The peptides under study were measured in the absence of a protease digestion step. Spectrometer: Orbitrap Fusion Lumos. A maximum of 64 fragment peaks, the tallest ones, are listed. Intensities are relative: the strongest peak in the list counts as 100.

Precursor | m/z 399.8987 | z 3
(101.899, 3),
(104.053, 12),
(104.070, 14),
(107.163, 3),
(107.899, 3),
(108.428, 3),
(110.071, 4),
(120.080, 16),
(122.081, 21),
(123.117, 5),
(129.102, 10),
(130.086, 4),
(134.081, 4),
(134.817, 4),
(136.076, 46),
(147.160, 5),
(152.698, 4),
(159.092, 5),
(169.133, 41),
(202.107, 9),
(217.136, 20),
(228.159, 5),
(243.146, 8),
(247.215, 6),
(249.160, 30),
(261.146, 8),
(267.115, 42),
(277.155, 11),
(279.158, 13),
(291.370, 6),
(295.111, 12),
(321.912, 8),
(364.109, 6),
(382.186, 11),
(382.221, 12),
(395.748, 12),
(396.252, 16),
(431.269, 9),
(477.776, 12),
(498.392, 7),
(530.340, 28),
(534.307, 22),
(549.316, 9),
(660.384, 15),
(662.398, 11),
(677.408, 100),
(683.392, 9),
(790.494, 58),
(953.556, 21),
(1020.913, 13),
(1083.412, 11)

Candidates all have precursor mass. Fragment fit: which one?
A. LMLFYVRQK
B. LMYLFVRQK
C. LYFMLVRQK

LMYLFVRQK, choice B.

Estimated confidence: 0.99
Peaks accounted for: {"y3 +RQK": 431.269, "y4 +V": 530.340, "y5 +F": 677.408, "y6 +L": 790.494, "y6++": 395.748, "y7 +Y": 953.556, "y1-H2O": 129.102, "y1-NH3": 130.086, "y5-NH3": 660.384, "a2": 217.136, "internal YL-CO": 249.160, "internal MY-CO": 267.115, "internal YL": 277.155, "internal MY": 295.111, "Imm-M": 104.053, "Imm-F": 120.080, "Imm-Y": 136.076}